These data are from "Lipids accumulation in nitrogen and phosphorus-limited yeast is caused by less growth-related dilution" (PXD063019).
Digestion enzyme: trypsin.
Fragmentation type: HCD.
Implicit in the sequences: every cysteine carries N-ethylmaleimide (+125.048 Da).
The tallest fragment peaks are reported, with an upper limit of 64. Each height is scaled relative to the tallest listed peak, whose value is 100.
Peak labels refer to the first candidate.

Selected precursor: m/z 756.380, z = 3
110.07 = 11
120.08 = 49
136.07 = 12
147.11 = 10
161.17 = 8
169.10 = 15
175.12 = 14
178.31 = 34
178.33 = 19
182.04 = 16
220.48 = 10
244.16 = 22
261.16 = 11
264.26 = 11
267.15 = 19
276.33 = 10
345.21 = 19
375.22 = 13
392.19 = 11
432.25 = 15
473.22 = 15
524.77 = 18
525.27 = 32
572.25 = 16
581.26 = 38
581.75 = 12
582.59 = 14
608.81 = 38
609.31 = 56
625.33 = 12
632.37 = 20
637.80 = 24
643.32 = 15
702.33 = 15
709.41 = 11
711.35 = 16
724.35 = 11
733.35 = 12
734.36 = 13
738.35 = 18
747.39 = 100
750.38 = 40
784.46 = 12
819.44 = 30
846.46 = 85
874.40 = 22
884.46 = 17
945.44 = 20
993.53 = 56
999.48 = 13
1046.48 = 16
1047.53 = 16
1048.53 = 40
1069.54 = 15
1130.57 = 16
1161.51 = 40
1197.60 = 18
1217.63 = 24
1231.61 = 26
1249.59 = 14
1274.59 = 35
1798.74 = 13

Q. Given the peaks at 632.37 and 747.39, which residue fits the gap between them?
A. Here the gap is 115.02, a match for aspartate (D) with its residue mass of 115.03.

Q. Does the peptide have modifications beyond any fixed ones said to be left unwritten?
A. No modifications to list.

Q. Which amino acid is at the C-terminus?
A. Arginine, R.

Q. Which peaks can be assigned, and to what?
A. 175.12 (y1) | 432.25 (y4) | 632.37 (y6) | 747.39 (y7) | 846.46 (y8) | 993.53 (y9) | 874.40 (b8) | 945.44 (b9) | 473.22 (b9++) | 1046.48 (b10) | 1161.51 (b11) | 581.26 (b11++) | 1274.59 (b12) | 637.80 (b12++) | 711.35 (b13++) | 572.25 (b11-H2O++) | 702.33 (b13-H2O++) | 750.38 (precursor-H2O+++) | 261.16 (int. LF) | 120.08 (F immonium) | 136.07 (Y immonium)

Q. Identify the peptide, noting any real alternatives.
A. ARPYEEGAATDLFVDSLSGIR
Est. probability: 99%

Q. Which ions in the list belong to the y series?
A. y1, y4, y6, y7, y8 and y9.